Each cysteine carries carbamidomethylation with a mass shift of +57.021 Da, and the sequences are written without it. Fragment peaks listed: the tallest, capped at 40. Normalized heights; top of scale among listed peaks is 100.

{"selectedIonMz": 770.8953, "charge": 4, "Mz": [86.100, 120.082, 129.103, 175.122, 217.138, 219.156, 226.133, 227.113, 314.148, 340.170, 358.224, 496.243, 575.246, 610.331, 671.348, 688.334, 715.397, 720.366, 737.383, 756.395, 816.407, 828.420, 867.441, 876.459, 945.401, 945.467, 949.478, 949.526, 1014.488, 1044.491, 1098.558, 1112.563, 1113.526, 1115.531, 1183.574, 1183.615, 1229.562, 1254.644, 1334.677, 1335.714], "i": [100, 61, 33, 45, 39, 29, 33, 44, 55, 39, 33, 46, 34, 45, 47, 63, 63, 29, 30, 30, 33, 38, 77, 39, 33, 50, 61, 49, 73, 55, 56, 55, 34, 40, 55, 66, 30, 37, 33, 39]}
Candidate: TNDPFIQEVALVTLGNNAAYSFNQNAIR
Assignment confidence: highly likely, 90%
PTMs: none | Formula: C136H210N38O44 | Calculated monoisotopic mass: 3079.5363 Da | Explained intensity: 34% | Bonds covered: 10 of 27 | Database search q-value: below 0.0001 | Protein match: Armadillo repeat-containing X-linked protein 1 (ARMCX1, Q9P291) | Location: 217-244 | Protein's organism: Homo sapiens | Neutral mass: 3079.552 Da | Order not fixed by the main ion series: T1-F5, Q7-V9, L11-N17, S21-F22, N23-I27
Peaks accounted for:
* 120.082 = F immonium
* 175.122 = y(1)
* 314.148 = internal QNA
* 575.246 = b(5)
* 688.334 = b(6)
* 715.397 = y(6)
* 949.478 = y(8)
* 1044.491 = b(9)
* 1112.563 = y(9)
* 1115.531 = b(10)
* 1183.574 = y(10)
* 1254.644 = y(11)

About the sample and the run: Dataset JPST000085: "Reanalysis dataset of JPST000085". The sample originates from Homo sapiens. Conditions of this sample: strain: 585A1 induced pluripotent stem cell line; material: cells. Peptides were produced with trypsin as the protease. Measurements were performed with TripleTOF 5600 as the instrument.